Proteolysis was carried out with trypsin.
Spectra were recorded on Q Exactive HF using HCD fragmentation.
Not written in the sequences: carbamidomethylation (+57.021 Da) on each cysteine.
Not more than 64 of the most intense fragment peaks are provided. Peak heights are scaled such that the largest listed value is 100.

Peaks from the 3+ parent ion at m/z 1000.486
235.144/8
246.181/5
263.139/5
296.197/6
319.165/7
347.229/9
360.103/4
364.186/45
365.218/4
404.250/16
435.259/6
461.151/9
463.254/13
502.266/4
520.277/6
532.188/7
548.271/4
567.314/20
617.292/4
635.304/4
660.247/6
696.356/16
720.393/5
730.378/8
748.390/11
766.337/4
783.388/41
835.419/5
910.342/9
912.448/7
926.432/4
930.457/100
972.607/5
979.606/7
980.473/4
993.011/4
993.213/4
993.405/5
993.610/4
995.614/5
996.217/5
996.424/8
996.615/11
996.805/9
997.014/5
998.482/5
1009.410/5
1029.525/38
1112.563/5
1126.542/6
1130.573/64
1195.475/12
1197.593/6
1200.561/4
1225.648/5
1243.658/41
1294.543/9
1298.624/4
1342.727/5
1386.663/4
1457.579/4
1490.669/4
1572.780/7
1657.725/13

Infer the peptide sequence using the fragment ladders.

The precursor ion (m/z 1000.486, charge 3+) has a neutral mass of 2998.436 Da.

Reading the y ions from the C-terminus, with water plus a proton (19.018) as the start:
y2 246.181: +227.163 = a gap consistent with K + V
y3 347.229: +101.048 = T
y4 404.250: +57.021 = G
y5 567.314: +163.064 = Y
y6 696.356: +129.042 = E
y7 783.388: +87.032 = S
y8 930.457: +147.069 = F
y9 1029.525: +99.068 = V
y10 1130.573: +101.048 = T
y11 1243.658: +113.085 = L/I
y12 1342.727: +99.069 = V
y14 1572.780: +230.053 = possibly D + D
Between the last y ion and the whole peptide (MH+): 1426.66 = an unresolved gap

The b series goes from the N-terminus, and its starting value is a proton (1.007):
b? 364.186: +363.179 = an unresolved gap
b? 463.254: +99.068 = V
b? 520.277: +57.023 = G
b? 635.304: +115.027 = possibly D
b? 748.390: +113.086 = L/I
b? 835.419: +87.029 = S
b? 998.482: +163.063 = Y
b? 1126.542: +128.060 = Q
b? 1298.624: +172.082 = a gap consistent with A + T
b? 1657.725: +359.101 = an unresolved gap

Joining the ladders at b 1298.624 and y 1572.780: 129.05 = E

That gives [363.179 Da]VG[115.027 Da]LSYQ[172.082 Da]E[230.053 Da]VLTVFSEYGT[227.163 Da]; these steps do not settle the rest. L stands for leucine or isoleucine, which have the same mass.

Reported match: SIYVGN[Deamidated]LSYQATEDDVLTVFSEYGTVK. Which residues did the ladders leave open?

363.179: SIY, 363.179 by calculation
115.027: N[Deamidated], 115.027 by calculation
172.082: AT, 172.085 by calculation
230.053: DD, 230.054 by calculation
227.163: VK, 227.163 by calculation
Peptide mass: 2998.434 Da (calculated).

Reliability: high, 99%
Fragment assignments: int. YV-CO at 235.144, y2 at 246.181, int. YV at 263.139, y3 at 347.229, int. EDD at 360.103, b3 at 364.186, y4 at 404.250, a4 at 435.259, int. TEDD at 461.151, b4 at 463.254, b5-H2O at 502.266, b5 at 520.277, y5 at 567.314, b6-H2O at 617.292, b6 at 635.304, y6 at 696.356, a7 at 720.393, b7-H2O at 730.378, b7 at 748.390, y7 at 783.388, b8 at 835.419, y8-H2O at 912.448, y8 at 930.457, b9-H2O at 980.473, b9 at 998.482, y9 at 1029.525, y10-H2O at 1112.563, b10 at 1126.542, y10 at 1130.573, y11-H2O at 1225.648, y11 at 1243.658, b12 at 1298.624, y12 at 1342.727, y14 at 1572.780, b15 at 1657.725